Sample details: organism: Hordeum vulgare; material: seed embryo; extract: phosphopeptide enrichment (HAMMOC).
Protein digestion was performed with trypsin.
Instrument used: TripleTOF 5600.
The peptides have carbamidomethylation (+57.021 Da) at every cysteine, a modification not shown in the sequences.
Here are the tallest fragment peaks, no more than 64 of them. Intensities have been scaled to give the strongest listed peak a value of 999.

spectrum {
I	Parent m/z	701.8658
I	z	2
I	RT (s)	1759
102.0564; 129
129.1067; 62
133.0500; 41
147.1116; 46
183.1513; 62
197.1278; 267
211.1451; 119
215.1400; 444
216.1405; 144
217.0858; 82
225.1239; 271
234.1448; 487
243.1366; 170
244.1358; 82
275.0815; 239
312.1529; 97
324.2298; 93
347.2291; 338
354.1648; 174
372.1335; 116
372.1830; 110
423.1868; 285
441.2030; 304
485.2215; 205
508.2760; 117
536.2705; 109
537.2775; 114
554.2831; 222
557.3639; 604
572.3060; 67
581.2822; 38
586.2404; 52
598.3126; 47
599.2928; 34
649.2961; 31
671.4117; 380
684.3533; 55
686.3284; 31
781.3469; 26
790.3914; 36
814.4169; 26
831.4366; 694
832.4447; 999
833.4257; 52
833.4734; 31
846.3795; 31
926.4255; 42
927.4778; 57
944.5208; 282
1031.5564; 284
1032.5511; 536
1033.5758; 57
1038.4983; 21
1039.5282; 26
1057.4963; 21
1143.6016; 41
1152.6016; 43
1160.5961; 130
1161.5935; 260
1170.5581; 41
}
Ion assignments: 147.1116 = y1 +K, 234.1448 = y2 +S, 347.2291 = y3 +I, 557.3639 = y5 +PI, 671.4117 = y6 +N, 831.4366 = y7 +C, 944.5208 = y8 +I, 1031.5564 = y9 +S, 1160.5961 = y10 +E, 243.1366 = b2 +EL, 372.1830 = b3 +E, 846.3795 = b7, 814.4169 = y7-NH3, 225.1239 = b2-H2O, 354.1648 = b3-H2O, 441.2030 = b4-H2O, 554.2831 = b5-H2O, 1038.4983 = b9-H2O, 102.0564 = a1, 215.1400 = a2, 183.1513 = int PI-CO, 211.1451 = int PI, 275.0815 = int CN, 324.2298 = int PII, 372.1335 = int CNP, 485.2215 = int ICNP
Interpretation: ELESICNPIISK [0.80] / ELESLCNPIISK [0.20]
I/L variants: identical fragment masses.